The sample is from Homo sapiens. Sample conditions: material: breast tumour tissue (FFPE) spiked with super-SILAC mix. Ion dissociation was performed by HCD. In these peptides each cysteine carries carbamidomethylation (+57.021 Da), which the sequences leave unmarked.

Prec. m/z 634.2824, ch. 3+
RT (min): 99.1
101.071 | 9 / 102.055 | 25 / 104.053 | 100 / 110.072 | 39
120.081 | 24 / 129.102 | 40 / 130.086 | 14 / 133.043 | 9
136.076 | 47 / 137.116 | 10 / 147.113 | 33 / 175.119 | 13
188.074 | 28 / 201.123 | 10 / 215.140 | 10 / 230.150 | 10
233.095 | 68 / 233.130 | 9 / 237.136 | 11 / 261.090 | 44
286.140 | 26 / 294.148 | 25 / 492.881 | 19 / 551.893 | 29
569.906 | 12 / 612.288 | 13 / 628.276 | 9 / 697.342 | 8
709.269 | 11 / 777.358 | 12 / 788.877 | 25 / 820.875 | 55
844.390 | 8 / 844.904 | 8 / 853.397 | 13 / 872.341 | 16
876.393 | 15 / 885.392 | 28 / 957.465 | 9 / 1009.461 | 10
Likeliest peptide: MESCGIHETTFNSIM[Oxidation]K 99%
PTMs: oxidation on M15
Mass error: +4.7 ppm
Share of listed intensity explained: 69%
Annotation:
101.071 | 9 unassigned / 102.055 | 25 imm(E) / 104.053 | 100 imm(M) / 110.072 | 39 imm(H)
120.081 | 24 imm(F) / 129.102 | 40 y1-H2O / 130.086 | 14 y1-NH3 / 133.043 | 9 imm(C(cam))
136.076 | 47 unassigned / 137.116 | 10 unassigned / 147.113 | 33 y1 / 175.119 | 13 unassigned
188.074 | 28 unassigned / 201.123 | 10 int. SI / 215.140 | 10 unassigned / 230.150 | 10 y2-CH4SO
233.095 | 68 a2 / 233.130 | 9 unassigned / 237.136 | 11 unassigned / 261.090 | 44 b2
286.140 | 26 unassigned / 294.148 | 25 y2 / 492.881 | 19 unassigned / 551.893 | 29 unassigned
569.906 | 12 unassigned / 612.288 | 13 y10++ / 628.276 | 9 p-H2O+++ / 697.342 | 8 y12++
709.269 | 11 unassigned / 777.358 | 12 y13++ / 788.877 | 25 y14-CH4SO++ / 820.875 | 55 y14++
844.390 | 8 unassigned / 844.904 | 8 unassigned / 853.397 | 13 y15-CH4SO++ / 872.341 | 16 unassigned
876.393 | 15 y15-H2O++ / 885.392 | 28 y15++ / 957.465 | 9 y8 / 1009.461 | 10 unassigned